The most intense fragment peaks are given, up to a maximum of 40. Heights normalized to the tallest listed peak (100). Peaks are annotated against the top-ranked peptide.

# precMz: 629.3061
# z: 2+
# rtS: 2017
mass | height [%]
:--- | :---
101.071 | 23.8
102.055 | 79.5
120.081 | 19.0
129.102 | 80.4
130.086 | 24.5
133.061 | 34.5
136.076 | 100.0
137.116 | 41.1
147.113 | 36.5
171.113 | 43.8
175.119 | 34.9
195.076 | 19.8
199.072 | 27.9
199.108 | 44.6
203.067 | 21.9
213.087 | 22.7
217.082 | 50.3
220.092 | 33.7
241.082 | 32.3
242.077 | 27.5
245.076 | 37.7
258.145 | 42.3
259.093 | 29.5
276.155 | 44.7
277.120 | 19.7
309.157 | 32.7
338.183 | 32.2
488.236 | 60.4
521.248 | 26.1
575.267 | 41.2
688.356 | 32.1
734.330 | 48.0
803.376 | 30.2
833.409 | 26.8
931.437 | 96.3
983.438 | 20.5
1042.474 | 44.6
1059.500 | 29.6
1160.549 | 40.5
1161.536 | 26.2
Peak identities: {"y1 +K": 147.113, "y2 +E": 276.155, "y4 +PD": 488.236, "y5 +S": 575.267, "y6 +L": 688.356, "y7 +D": 803.376, "y9 +GA": 931.437, "y10 +Q": 1059.500, "y11 +T": 1160.549, "b2 +PT": 199.108, "y1-H2O": 129.102, "y1-NH3": 130.086, "y2-H2O": 258.145, "y10-NH3": 1042.474, "y10-H2O++": 521.248, "b3-H2O": 309.157, "a2": 171.113, "internal PD": 213.087, "internal DE-CO": 217.082, "internal DE": 245.076, "imm(Q)": 101.071, "imm(E)": 102.055}
ID: PTQGADLSPDEK - firm
Modified residues: none; Theoretical neutral mass: 1256.5885 Da; Error: +7.3 ppm; Intensity explained: 62%; Backbone bonds with an ion: 9 of 11; Taxon: Homo sapiens; Precursor neutral mass: 1256.598 Da; Order not shown by the fragments: G4-A5, P9-D10

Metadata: This one is from Homo sapiens. Conditions of this sample: material: prostate tissue, FFPE radical prostatectomy; extract: whole cell protein extract, FASP digest; method: super-SILAC spike-in, SAX fractionation, Q Exactive. Fragmentation technique: HCD.